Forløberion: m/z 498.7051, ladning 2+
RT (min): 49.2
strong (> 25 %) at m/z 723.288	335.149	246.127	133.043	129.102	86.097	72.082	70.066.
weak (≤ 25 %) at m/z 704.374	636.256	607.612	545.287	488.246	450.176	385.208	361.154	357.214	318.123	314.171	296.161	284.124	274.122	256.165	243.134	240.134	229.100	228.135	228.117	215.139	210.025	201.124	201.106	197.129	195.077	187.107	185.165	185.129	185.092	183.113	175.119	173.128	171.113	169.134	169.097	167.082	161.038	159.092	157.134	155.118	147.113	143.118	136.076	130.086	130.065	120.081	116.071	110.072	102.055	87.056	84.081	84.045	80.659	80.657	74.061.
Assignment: C[+57.0215]LSWDC[+57.0215]R (prob. 99%)
PTMs: carbamidomethylation on C1 and carbamidomethylation on C6 | Elemental formula: C40H61N13O13S2 | Theoretical neutral mass: 995.3953 Da | Bonds covered: 5 of 6 | Order not fixed by the main ion series: C1-L2
Explained peaks: y1 at 175.12, y2 at 335.15, y3 at 450.18, y4 at 636.26, y5 at 723.29, b2 at 274.12, b3 at 361.15, y2-NH3 at 318.12, a1 at 133.04, a2 at 246.13, internal-LS-CO at 173.13, internal-LS-H2O at 183.11, internal-LS at 201.12, L/I immonium at 86.10, W immonium at 159.09

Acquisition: Proteolysis: trypsin. The instrument was Q Exactive.